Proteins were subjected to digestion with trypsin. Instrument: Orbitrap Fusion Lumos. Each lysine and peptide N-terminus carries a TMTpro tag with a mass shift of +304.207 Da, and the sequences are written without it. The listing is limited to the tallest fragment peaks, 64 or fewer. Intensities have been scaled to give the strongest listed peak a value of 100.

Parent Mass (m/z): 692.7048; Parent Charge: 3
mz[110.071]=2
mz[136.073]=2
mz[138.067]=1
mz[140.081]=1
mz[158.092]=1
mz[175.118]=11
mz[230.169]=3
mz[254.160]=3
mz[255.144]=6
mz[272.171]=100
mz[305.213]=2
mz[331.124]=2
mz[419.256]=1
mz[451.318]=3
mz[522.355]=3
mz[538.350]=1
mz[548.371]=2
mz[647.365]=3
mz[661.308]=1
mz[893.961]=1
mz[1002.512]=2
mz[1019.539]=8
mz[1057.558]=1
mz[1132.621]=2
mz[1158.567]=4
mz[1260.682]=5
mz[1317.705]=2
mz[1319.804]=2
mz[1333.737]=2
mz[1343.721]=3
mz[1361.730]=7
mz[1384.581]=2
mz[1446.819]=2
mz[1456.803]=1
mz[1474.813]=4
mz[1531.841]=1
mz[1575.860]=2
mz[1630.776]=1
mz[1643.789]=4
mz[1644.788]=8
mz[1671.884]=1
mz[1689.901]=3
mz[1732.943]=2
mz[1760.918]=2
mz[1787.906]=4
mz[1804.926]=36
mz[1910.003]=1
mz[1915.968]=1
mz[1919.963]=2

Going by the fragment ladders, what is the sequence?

The precursor, m/z 692.7048 with charge state 3+, has neutral mass 2075.093 Da.

y series, reading in from the C-terminus, initial value water plus a proton (19.018):
y1 175.118: +156.100 = R
y2 272.171: +97.053 = P
y(n) 1057.558: +785.387 = an unread stretch
From: last y ion; to: whole peptide (MH+); difference: 1018.54 = an unread stretch

Reading from the N-terminal end, the b series starts at a proton (1.007):
b1 419.256: +418.249 = N with the terminal +304.21
b3 647.365: +228.109 = possibly D + L/I, or E + V, or M + P
b(n) 1019.539: +372.174 = tentatively W + W
b(n) 1132.621: +113.082 = L/I
b(n) 1260.682: +128.061 = Q
b(n) 1361.730: +101.048 = T
b(n) 1474.813: +113.083 = L/I
b(n) 1575.860: +101.047 = T
b(n) 1689.901: +114.041 = N
b(n) 1804.926: +115.025 = D
Interval from the last b ion to the full peptide (MH+ less H2O): 253.16 = possibly P + R

Combined: N<228.109><372.174>LQTLTNDPR. These steps give only the mass of each gap. I and L are not distinguished.

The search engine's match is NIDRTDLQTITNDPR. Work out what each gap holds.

228.109 = ID (calculated 228.111)
372.174 = RTD (calculated 372.176)
Calculated mass 2075.093 Da; observed 2075.093 Da.

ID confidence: 99%
Assigned peaks: 272.17 (y2), 1804.93 (b13), 175.12 (y1), 1019.54 (b6), 1361.73 (b9), 255.14 (y2-17), 1260.68 (b8), 1787.91 (b13-17), 1474.81 (b10), 647.37 (b3), 1689.90 (b12), 254.16 (y2-18), 1343.72 (b9-18), 1575.86 (b11), 1002.51 (b6-17), 305.21 (whole tag), 1446.82 (a10), 1132.62 (b7), 1333.74 (a9), 331.12 (internal TND), 158.09 (y1-17), 419.26 (b1), 893.96 (b13-18^2), 1456.80 (b10-18), 1057.56 (y9), 1671.88 (b12-18)